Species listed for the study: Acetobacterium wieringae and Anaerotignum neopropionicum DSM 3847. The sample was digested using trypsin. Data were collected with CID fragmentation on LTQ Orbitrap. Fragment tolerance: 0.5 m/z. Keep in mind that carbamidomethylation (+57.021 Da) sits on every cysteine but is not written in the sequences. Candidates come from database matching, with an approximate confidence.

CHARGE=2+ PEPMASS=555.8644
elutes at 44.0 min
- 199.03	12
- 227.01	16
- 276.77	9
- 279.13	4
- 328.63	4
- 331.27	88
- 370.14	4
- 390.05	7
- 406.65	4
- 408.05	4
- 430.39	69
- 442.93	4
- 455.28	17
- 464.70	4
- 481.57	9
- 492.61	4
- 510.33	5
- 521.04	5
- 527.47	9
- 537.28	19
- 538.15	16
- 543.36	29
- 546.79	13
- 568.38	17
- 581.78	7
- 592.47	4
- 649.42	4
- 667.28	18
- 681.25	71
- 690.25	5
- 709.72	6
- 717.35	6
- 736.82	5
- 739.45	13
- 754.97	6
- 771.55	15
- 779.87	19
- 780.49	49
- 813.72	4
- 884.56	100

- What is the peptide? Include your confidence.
  IILDILVPSK (confidence 0.99)

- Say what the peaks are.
  m/z 199.03: a2
m/z 227.01: b2
m/z 328.63: y6++
m/z 331.27: y3
m/z 430.39: y4
m/z 442.93: y8++
m/z 455.28: b4
m/z 543.36: y5
m/z 546.79: p-H2O++
m/z 568.38: b5
m/z 681.25: b6
m/z 771.55: y7
m/z 780.49: b7
m/z 884.56: y8

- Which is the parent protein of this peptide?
  ATP-dependent protease ATPase subunit ClpY (clpY, A0A1F2PDL3, Acetobacterium wieringae), residues 130 to 139.